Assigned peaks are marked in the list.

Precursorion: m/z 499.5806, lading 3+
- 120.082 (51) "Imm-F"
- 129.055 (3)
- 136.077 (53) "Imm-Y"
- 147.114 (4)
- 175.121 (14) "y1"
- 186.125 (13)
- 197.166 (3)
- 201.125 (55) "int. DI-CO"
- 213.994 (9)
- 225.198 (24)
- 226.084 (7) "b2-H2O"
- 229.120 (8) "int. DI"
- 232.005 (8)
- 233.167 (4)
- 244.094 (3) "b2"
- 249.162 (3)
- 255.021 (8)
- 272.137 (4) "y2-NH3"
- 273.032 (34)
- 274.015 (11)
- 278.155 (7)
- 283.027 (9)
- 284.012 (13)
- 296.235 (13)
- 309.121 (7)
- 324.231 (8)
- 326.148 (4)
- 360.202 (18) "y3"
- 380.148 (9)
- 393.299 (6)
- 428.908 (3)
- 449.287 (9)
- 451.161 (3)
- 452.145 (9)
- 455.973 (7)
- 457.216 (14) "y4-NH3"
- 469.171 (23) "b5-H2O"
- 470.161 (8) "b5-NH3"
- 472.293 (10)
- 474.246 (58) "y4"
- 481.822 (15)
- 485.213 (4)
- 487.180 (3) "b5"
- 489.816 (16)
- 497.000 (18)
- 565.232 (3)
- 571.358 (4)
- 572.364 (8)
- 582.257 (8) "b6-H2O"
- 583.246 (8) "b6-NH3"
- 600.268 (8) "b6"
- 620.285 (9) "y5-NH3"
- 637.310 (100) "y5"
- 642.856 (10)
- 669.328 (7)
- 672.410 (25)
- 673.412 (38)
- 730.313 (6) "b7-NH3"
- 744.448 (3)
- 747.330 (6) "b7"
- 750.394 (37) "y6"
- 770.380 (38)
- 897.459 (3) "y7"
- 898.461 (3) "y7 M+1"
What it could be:
1. ENGADIFLYNANR 99%
Modified residues: none | Molecular formula: C65H97N19O22 | Intensity explained: 54% | Backbone bonds with an ion: 8 of 12 | Protein: Dual E2 ubiquitin-conjugating enzyme/E3 ubiquitin-protein ligase BIRC6 (BIRC6, Q9NR09) | Position in protein: 2678-2690 | Protein's organism: Homo sapiens | Stretches of unproven order: E1-N2, G3-D5, A11-N12

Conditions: Organism(s): Homo sapiens. Proteins were digested with trypsin. The fragmentation method was HCD.